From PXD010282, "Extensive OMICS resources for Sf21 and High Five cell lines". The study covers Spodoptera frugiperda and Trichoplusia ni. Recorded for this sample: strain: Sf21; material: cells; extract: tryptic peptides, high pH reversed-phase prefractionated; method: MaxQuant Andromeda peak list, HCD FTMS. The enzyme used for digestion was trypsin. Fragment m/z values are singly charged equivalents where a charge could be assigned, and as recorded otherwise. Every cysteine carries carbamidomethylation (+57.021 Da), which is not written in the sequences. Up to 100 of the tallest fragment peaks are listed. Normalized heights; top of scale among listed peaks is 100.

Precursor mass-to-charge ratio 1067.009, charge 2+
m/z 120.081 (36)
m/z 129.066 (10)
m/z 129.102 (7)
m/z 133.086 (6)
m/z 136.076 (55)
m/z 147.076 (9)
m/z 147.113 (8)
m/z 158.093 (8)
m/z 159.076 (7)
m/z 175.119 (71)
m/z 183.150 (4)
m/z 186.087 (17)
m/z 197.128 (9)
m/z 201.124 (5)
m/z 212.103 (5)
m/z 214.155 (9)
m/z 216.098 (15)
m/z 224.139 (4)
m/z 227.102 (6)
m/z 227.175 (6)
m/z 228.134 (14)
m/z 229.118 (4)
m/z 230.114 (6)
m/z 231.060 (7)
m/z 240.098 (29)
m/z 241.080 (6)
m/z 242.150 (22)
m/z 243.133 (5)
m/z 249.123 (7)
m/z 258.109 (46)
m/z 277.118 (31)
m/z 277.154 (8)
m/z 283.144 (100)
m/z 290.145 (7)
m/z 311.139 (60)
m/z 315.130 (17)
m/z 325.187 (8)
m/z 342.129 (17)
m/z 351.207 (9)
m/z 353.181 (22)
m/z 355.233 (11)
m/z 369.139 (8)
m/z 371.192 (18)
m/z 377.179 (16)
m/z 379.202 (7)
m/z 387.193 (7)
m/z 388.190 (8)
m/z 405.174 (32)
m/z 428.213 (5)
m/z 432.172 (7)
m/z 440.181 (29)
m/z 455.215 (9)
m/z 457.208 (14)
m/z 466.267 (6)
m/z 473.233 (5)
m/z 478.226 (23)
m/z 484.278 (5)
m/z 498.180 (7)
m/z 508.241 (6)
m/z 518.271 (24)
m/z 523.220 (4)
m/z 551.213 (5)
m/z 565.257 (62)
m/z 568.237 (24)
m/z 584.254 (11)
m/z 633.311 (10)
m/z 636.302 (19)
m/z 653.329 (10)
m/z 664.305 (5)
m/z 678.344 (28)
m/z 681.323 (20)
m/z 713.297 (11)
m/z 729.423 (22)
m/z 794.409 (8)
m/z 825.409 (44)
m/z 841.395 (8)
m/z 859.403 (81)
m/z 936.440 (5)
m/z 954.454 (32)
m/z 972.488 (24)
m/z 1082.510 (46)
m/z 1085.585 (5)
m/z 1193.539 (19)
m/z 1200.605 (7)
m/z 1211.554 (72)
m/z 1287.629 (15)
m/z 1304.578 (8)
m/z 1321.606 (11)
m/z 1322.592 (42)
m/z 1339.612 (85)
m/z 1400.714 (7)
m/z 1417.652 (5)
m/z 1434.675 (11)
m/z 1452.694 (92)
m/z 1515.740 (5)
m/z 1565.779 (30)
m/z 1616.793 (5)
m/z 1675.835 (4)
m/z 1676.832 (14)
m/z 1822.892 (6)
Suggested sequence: YFEQLLQEQEFLSTSDR, 99%
Modified residues: none; Explained intensity: 69%; Measured neutral mass: 2132.003 Da; Order not shown by the fragments: Y1-F2
Assignments: 120.081 immonium F, 136.076 immonium Y, 158.093 y1-NH3, 175.119 y1, 201.124 LS internal, 214.155 QL-CO internal, 227.175 LL internal, 230.114 EQ-CO internal, 240.098 EQ-H2O internal, 242.150 QL internal, 249.123 FE-CO internal, 258.109 EQ internal, 277.118 FE internal, 283.144 a2, 290.145 y2, 311.139 b2, 353.181 EQL-H2O internal, 355.233 QLL internal, 371.192 EQL internal, 377.179 y3, 405.174 FEQ internal, 440.181 b3, 478.226 y4, 484.278 EQLL internal, 551.213 b4-NH3, 565.257 y5, 568.237 b4, 653.329 a5, 678.344 y6, 681.323 b5, 794.409 b6, 825.409 y7, 936.440 y8-H2O, 954.454 y8, 1082.510 y9, 1193.539 y10-H2O, 1211.554 y10, 1321.606 y11-H2O, 1322.592 y11-NH3, 1339.612 y11, 1434.675 y12-H2O, 1452.694 y12, 1565.779 y13, 1675.835 y14-H2O, 1822.892 y15